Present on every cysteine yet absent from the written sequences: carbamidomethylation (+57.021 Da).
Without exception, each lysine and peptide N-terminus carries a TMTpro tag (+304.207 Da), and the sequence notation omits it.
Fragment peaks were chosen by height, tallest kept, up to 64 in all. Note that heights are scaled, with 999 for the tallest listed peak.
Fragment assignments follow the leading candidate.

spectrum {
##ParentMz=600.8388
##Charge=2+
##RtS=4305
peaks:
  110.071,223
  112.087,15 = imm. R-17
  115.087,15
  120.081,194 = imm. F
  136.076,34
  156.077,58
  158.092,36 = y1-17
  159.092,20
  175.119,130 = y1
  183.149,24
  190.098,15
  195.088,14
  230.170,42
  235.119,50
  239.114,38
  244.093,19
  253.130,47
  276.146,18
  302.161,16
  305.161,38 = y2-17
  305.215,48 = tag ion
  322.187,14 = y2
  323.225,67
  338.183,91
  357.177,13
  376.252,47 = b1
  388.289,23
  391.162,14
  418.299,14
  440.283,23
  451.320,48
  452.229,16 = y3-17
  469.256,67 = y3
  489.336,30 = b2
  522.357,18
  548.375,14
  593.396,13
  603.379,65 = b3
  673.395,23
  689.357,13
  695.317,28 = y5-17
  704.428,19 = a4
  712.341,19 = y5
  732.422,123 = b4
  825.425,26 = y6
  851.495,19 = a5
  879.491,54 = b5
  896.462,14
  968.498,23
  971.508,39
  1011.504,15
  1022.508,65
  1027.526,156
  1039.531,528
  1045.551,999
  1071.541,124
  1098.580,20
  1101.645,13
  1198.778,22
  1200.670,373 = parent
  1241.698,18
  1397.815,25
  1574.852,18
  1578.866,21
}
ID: AINEFFR [99%]
Calculated mass: 1199.6623 Da; Explained intensity: 30%; Backbone bonds with an ion: 6 of 6; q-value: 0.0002; Observed mass: 1199.663 Da; Order not fixed by the main ion series: none

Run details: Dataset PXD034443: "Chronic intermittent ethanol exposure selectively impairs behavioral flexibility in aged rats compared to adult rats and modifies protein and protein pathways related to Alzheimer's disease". The sample originates from Rattus norvegicus. Sample details: material: hippocampus; time: young adult (8 weeks old at start); tmt mix: ethanol gavage and water gavage rats; fraction: 10. The proteins had been digested by trypsin. MS used: Q Exactive HF.